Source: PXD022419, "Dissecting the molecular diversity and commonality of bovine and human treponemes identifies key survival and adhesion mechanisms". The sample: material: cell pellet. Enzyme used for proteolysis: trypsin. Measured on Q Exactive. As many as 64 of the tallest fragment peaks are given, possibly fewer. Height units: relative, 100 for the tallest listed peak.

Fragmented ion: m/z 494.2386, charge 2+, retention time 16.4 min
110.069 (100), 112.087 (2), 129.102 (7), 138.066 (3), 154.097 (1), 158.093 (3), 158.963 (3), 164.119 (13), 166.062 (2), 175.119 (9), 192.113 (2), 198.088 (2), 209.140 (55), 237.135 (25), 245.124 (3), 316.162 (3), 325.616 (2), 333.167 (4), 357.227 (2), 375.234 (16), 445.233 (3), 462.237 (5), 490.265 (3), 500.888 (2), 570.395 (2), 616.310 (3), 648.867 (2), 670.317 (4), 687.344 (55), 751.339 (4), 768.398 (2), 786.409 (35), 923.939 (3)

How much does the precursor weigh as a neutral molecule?
986.463 Da, the result of (m/z minus 1.00728) times 2.

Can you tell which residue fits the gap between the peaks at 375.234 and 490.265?
The two peaks differ by 115.031; this matches aspartate (D), residue mass 115.027.

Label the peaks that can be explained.
175.119 y(1) +R
375.234 y(3) +LS
490.265 y(4) +D
751.339 y(6) +NM(+15.99)
237.135 b(2) +HV
158.093 y(1)-NH3
245.124 y(2)-NH3
357.227 y(3)-H2O
687.344 y(6)-CH4SO
786.409 y(7)-CH4SO
333.167 b(3)-H2O
209.140 a(2)
462.237 precursor-CH4SO^2
110.069 imm(H)
112.087 imm(R-NH3)

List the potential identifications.
HVNM(+15.99)DLSR
Match confidence: very high

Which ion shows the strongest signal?
That peak, m/z 110.069, is imm(H): the immonium ion of histidine.

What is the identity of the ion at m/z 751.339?
m/z 751.339 = y(6); the last 6 residues (NMDLSR), charge 1+.